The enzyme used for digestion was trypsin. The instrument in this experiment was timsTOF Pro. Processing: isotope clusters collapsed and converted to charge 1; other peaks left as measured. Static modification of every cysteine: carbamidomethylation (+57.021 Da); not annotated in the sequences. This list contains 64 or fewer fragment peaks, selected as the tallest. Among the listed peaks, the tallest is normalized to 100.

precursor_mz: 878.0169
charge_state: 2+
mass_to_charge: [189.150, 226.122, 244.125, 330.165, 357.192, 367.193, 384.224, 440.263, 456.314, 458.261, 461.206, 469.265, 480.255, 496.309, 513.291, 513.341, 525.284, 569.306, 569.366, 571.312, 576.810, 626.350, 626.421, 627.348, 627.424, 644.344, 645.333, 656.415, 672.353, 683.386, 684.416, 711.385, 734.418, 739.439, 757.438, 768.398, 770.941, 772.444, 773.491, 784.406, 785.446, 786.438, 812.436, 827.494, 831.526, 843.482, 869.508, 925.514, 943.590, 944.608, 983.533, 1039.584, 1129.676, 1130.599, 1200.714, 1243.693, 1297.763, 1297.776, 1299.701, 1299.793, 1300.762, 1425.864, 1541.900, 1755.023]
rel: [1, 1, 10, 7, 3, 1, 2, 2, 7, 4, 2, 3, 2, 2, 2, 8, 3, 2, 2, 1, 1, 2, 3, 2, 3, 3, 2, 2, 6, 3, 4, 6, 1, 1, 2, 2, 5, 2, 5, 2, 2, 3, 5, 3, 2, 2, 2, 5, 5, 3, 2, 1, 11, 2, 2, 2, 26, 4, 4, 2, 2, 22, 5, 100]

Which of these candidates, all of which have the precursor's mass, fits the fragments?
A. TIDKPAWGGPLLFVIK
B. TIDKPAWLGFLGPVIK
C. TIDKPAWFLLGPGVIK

(B)
Ion types: b and y; matched: 11 for A, 17 for B and 13 for C.

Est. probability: 99%
Ion assignments:
m/z 456.314: y(4)+
m/z 513.341: y(5)+
m/z 626.421: y(6)+
m/z 773.491: y(7)+
m/z 943.590: y(9)+
m/z 1129.676: y(10)+
m/z 1200.714: y(11)+
m/z 1297.763: y(12)+
m/z 1425.864: y(13)+
m/z 770.941: y(14)++
m/z 827.494: y(15)++
m/z 330.165: b(3)+
m/z 458.261: b(4)+
m/z 626.350: b(6)+
m/z 812.436: b(7)+
m/z 925.514: b(8)+
m/z 1299.701: b(12)+
m/z 496.309: y(5)-NH3+
m/z 869.508: prec-NH3++
m/z 1755.023: prec+
m/z 357.192: internal WLG
m/z 525.284: internal PAWLG
m/z 672.353: internal PAWLGF